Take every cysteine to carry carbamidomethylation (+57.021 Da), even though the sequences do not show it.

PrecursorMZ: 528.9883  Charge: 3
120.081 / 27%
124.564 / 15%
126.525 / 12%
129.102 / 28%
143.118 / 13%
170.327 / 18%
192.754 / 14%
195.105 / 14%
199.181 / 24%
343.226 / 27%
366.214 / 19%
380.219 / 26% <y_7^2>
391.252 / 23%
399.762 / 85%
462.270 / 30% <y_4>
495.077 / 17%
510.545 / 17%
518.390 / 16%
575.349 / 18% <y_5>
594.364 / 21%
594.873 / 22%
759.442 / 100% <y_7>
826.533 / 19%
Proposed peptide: SRDKLILPSIISSR
Assignment confidence: weak
Precursor neutral mass: 1583.943 Da

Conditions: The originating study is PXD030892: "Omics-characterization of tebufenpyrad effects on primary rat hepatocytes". Taxonomy: Rattus norvegicus. Sample details: treatment: vehicle (DMSO); dose: 0 µM (1% DMSO); time: 24 h. Proteolysis was carried out with trypsin. Data acquired on Q Exactive.